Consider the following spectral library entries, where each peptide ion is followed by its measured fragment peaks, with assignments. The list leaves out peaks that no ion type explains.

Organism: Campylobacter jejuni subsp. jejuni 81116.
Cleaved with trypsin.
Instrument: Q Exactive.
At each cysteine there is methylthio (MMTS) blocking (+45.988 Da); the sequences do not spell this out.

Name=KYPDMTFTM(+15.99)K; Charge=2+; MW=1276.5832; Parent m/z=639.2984
{129.10, 100} <y1-H2O>
{136.08, 12} <immonium Y>
{264.17, 2} <a2>
{274.16, 8} <b2-H2O>
{292.17, 7} <b2>
{294.15, 5} <y2>
{331.20, 6} <y3-CH4SO>
{344.13, 5} <int PDM>
{395.20, 7} <y3>
{445.18, 4} <int PDMT>
{461.72, 5} <y8-CH4SO 2+>
{478.26, 4} <y4-CH4SO>
{493.72, 7} <y8 2+>
{542.26, 4} <y4>
{579.31, 3} <y5-CH4SO>
{592.24, 3} <int PDMTF>
{643.31, 3} <y5>
{693.29, 2} <int PDMTFT>
{710.35, 7} <y6-CH4SO>
{774.35, 5} <y6>
{825.38, 6} <y7-CH4SO>
{889.38, 4} <y7>
{922.43, 33} <y8-CH4SO>
{968.41, 2} <y8-H2O>
{986.43, 17} <y8>
{1085.49, 5} <y9-CH4SO>
{1149.49, 2} <y9>
Posterior probability: 99%